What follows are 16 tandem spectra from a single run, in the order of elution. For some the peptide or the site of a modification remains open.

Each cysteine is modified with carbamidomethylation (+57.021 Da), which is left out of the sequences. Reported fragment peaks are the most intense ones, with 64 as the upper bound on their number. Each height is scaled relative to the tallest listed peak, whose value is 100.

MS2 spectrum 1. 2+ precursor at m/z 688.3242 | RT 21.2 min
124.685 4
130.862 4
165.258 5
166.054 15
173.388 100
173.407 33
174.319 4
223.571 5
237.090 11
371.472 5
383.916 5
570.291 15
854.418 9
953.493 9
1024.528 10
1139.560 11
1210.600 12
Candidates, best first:
1. LGEAKPEEVADAM(+15.99) | 90%
Elemental formula: C57H94N14O23S
Error: +0.1 ppm
Cleavage: one end was not made by the enzyme
Order taken from the database: L1-E8
Labelled peaks:
m/z 166.054: y1
m/z 237.090: y2
m/z 854.418: b8
m/z 953.493: b9
m/z 1024.528: b10
m/z 1139.560: b11
m/z 570.291: b11 2+
m/z 1210.600: b12

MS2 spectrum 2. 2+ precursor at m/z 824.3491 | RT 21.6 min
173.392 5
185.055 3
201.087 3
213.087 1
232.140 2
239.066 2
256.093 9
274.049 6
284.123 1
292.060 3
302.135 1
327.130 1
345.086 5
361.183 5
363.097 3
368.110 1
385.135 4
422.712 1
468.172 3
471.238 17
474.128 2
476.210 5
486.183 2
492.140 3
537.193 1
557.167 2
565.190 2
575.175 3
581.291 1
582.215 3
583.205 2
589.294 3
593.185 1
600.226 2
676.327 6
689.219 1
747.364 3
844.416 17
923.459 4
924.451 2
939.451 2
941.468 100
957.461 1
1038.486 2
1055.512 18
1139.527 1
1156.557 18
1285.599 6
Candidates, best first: unassigned

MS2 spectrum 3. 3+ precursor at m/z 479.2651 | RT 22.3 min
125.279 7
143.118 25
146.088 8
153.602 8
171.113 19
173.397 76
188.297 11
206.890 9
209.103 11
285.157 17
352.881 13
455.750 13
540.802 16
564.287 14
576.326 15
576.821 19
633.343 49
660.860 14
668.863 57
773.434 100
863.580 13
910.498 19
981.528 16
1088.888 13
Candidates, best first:
1. VANAVAHPSIVW(+15.99)R | 60%
2. VANAVAHP(+15.99)SIVWR | 10%
3. none of these | 30%
Labelled peaks, assuming the first:
m/z 773.434: y6
m/z 910.498: y7
m/z 455.750: y7 2+
m/z 981.528: y8
m/z 540.802: y9 2+
m/z 576.326: y10 2+
m/z 633.343: y11 2+
m/z 668.863: y12 2+
m/z 171.113: b2
m/z 285.157: b3
m/z 143.118: a2
m/z 209.103: AH internal

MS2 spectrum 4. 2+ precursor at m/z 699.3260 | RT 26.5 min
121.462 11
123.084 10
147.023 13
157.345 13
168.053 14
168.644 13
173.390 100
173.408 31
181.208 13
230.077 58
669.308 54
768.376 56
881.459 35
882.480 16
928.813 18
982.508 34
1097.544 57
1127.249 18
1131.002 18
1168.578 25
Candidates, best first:
1. N(+0.98)NADTLVYQ(+0.98)TEK | 55%
2. NN(+0.98)ADTLVYQ(+0.98)TEK | 40%
Labelled peaks, assuming the first:
m/z 669.308: y5
m/z 768.376: y6
m/z 881.459: y7
m/z 982.508: y8
m/z 1097.544: y9
m/z 1168.578: y10
m/z 230.077: b2

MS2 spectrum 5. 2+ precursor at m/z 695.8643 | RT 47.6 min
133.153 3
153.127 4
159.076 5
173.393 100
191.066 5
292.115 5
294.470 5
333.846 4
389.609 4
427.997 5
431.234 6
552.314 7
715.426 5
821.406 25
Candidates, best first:
1. AGASLGIPGLYVTGD | 60%
2. none of these | 40%
Labelled peaks:
m/z 191.066: y2
m/z 292.115: y3
m/z 821.406: y8
m/z 552.314: b7-H2O

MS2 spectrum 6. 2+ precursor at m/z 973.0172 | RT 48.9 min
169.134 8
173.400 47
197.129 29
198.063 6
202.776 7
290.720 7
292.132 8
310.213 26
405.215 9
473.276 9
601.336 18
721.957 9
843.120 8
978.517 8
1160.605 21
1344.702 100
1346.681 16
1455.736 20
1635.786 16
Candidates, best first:
1. PVIYQPSPDNSISLISSK | 90%
Elemental formula: C87H141N21O29
Error: -0.3 ppm
Cleavage: one end was not made by the enzyme
Order taken from the database: P1-V2, P6-K18
Labelled peaks:
m/z 1344.702: y13
m/z 197.129: b2
m/z 310.213: b3
m/z 473.276: b4
m/z 601.336: b5
m/z 1455.736: y14-NH3
m/z 169.134: a2
m/z 292.132: YQ internal
m/z 405.215: IYQ internal

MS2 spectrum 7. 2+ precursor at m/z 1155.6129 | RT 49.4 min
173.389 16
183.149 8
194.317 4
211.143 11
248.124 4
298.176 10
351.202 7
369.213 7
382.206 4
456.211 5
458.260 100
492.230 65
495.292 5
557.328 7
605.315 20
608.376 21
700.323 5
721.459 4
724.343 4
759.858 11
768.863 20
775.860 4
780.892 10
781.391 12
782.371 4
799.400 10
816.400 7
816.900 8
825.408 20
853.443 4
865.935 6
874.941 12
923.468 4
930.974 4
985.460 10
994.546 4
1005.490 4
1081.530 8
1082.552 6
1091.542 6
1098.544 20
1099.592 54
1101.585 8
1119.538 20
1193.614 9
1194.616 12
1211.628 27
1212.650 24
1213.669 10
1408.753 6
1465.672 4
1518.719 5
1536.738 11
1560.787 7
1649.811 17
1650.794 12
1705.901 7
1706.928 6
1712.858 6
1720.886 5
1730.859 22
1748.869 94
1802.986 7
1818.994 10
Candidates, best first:
1. INSEGAQVGELLPVGQILPTSTS | 90%
Elemental formula: C100H168N26O36
Error: -0.1 ppm
Cleavage: one end was not made by the enzyme
Order taken from the database: I1-Q7, G9-E10, P13-I17, P19-S23
Labelled peaks:
m/z 492.230: y5
m/z 605.315: y6
m/z 1099.592: y11
m/z 700.323: b7
m/z 799.400: b8
m/z 985.460: b10
m/z 1098.544: b11
m/z 1211.628: b12
m/z 1705.901: b17
m/z 1818.994: b18
m/z 781.391: b8-H2O
m/z 782.371: b8-NH3
m/z 1193.614: b12-H2O
m/z 382.206: PVGQ internal
m/z 495.292: PVGQI internal
m/z 608.376: PVGQIL internal
m/z 1194.616: b12-H2O isotope

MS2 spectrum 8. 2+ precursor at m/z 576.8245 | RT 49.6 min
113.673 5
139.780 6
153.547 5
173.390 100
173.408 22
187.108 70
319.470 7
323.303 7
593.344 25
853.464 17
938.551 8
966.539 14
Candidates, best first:
1. IIHASAPYLPA | 90%
Elemental formula: C55H85N13O14
Error: +0.5 ppm
Cleavage: one end was not made by the enzyme
Order taken from the database: I1-A6, P7-Y8, P10-A11
Labelled peaks:
m/z 187.108: y2
m/z 593.344: b6
m/z 853.464: b8
m/z 966.539: b9
m/z 938.551: a9

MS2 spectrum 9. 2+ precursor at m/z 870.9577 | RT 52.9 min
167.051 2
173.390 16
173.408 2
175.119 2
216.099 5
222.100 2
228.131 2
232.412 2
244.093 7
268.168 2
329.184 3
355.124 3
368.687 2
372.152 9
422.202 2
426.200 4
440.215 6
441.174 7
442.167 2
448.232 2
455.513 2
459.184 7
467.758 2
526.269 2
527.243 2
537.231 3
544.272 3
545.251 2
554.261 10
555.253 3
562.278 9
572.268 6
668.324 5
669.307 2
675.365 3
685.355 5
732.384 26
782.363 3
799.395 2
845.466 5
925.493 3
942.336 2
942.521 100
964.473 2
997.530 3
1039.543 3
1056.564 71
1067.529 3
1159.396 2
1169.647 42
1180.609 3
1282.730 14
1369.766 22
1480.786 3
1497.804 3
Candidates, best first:
1. NEQSLLNPIGINCIR | 99%
Elemental formula: C73H125N23O24S
Error: +1.1 ppm
Order taken from the database: N1-E2, C13-I14
Labelled peaks:
m/z 175.119: y1
m/z 448.232: y3
m/z 562.278: y4
m/z 675.365: y5
m/z 732.384: y6
m/z 845.466: y7
m/z 942.521: y8
m/z 1056.564: y9
m/z 1169.647: y10
m/z 1282.730: y11
m/z 1369.766: y12
m/z 244.093: b2
m/z 372.152: b3
m/z 459.184: b4
m/z 572.268: b5
m/z 685.355: b6
m/z 799.395: b7
m/z 545.251: y4-NH3
m/z 925.493: y8-NH3
m/z 1039.543: y9-NH3
m/z 1480.786: y13-NH3
m/z 355.124: b3-NH3
m/z 441.174: b4-H2O
m/z 554.261: b5-H2O
m/z 668.324: b6-NH3
m/z 782.363: b7-NH3
m/z 216.099: a2
m/z 544.272: a5
m/z 268.168: PIG internal
m/z 329.184: QSL internal

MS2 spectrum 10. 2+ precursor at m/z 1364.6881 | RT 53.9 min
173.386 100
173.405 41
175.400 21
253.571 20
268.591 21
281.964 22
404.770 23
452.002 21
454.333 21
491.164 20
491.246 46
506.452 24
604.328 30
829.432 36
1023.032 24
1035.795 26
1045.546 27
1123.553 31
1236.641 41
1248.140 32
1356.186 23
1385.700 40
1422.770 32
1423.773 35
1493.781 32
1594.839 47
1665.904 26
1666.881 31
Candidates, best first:
1. LIAYNDQSSAATASVLYN(+0.98)QLITQN(+0.98)K | 25%
2. LIAYNDQSSAATASVLYN(+0.98)QLITQ(+0.98)NK | 25%
3. LIAYNDQSSAATASVLYNQ(+0.98)LITQN(+0.98)K | 20%
4. LIAYNDQSSAATASVLYNQ(+0.98)LITQ(+0.98)NK | 20%
Labelled peaks, assuming the first:
m/z 491.246: y4
m/z 604.328: y5
m/z 1123.553: y9
m/z 1236.641: y10
m/z 1422.770: y12
m/z 1493.781: y13
m/z 1594.839: y14
m/z 1356.186: precursor-NH3 2+
m/z 1423.773: y12 isotope

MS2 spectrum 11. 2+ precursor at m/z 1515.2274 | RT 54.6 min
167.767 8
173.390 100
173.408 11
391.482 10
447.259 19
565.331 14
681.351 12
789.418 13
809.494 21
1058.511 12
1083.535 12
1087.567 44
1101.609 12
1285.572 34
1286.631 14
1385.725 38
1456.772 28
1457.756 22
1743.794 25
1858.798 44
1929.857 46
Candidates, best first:
1. GLALNLNLQYAN(+0.98)GNTSVTQEMDAYASAAK | 85%
2. none of these | 15%
Elemental formula: C129H205N35O47S
Error: -1.5 ppm
Order taken from the database: G1-L8, Q9-Y10, G13-N14, T15-V17, T18-D22, A23-Y24, A25-K29
Labelled peaks:
m/z 447.259: y5
m/z 681.351: y7
m/z 1285.572: y12
m/z 1743.794: y17
m/z 1858.798: y18
m/z 1929.857: y19
m/z 809.494: b8
m/z 1457.756: b14
m/z 565.331: b6-NH3

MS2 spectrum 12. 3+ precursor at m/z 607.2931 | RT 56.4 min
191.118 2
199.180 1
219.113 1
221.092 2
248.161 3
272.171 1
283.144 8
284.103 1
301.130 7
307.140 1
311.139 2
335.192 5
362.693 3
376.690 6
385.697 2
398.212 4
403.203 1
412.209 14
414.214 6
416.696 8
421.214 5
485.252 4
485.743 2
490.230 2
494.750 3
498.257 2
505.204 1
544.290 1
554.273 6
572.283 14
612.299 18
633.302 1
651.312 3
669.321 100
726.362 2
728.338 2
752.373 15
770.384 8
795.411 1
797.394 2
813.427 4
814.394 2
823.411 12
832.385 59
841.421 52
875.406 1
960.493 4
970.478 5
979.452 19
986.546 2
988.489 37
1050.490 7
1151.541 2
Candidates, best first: unknown

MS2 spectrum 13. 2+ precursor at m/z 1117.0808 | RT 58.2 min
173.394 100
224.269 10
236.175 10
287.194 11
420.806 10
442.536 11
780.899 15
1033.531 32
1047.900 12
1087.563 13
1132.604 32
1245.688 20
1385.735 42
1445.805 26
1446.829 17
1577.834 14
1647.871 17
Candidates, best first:
1. GLSEAQAMSLIVN(+0.98)GFIEPVTR | 65%
2. none of these | 35%
Labelled peaks:
m/z 1033.531: y9
m/z 1132.604: y10
m/z 1245.688: y11
m/z 1445.805: y13
m/z 1647.871: y15

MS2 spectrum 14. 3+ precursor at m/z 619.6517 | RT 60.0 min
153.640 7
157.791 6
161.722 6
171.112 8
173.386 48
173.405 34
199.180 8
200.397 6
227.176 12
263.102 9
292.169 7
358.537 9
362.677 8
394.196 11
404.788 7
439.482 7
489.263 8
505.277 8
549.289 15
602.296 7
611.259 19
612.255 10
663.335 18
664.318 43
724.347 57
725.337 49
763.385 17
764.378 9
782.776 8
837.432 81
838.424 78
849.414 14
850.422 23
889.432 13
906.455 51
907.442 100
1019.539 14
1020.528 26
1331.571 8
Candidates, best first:
1. IHNMDLLLGSVN(+0.98)SDLSK | 98%
Elemental formula: C79H133N21O28S
Error: -0.9 ppm
Order taken from the database: I1-D5, S13-K17
Labelled peaks:
m/z 549.289: y5
m/z 664.318: y6
m/z 763.385: y7
m/z 850.422: y8
m/z 907.442: y9
m/z 1020.528: y10
m/z 611.259: b5
m/z 724.347: b6
m/z 362.677: b6 2+
m/z 837.432: b7
m/z 889.432: y9-H2O
m/z 171.112: LG internal
m/z 199.180: LL-CO internal
m/z 227.176: LL internal

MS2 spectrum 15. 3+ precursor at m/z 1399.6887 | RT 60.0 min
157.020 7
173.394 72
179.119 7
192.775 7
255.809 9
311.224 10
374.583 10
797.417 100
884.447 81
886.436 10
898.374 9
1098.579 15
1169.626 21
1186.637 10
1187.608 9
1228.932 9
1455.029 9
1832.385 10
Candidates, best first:
1. QLSTATTILQQDEAYCTLAVN(+0.98)SDLYNLATLSPPNDLNK | 20%
2. QLSTATTILQQDEAYCTLAVNSDLYN(+0.98)LATLSPPNDLNK | 15%
3. QLSTATTILQ(+0.98)QDEAYCTLAVNSDLYNLATLSPPNDLNK | 10%
4. QLSTATTILQQ(+0.98)DEAYCTLAVNSDLYNLATLSPPNDLNK | 5%
5. none of these | 50%
Labelled peaks, assuming the first:
m/z 797.417: y7
m/z 884.447: y8
m/z 1098.579: y10
m/z 1169.626: y11
m/z 1187.608: y22 2+

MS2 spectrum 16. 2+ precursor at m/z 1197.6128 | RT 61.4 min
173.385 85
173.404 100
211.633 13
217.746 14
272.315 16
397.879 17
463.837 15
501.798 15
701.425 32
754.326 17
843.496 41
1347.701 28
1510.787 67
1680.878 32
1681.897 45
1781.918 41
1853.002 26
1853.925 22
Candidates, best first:
1. ADGLNAATGIYEDLFAAGVIDAVK | 90%
Elemental formula: C107H168N26O36
Error: -0.2 ppm
Cleavage: one end was not made by the enzyme
Order taken from the database: A1-A6, G9-I10, E12-F15, G18-K24
Labelled peaks:
m/z 701.425: y7
m/z 843.496: y9
m/z 1347.701: y13
m/z 1510.787: y14
m/z 1680.878: y16
m/z 1781.918: y17
m/z 1853.002: y18
m/z 754.326: b9-NH3

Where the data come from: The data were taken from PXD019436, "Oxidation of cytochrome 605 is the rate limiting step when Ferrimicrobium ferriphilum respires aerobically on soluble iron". The sample material stems from Ferrimicrobium acidiphilum DSM 19497. Recorded for this sample: run type: fraction series; strain: DSM 19497; material: cells; fraction: basic reverse phase fraction 12. Peptides were produced with trypsin as the protease. Spectra were recorded on Orbitrap Fusion using HCD fragmentation.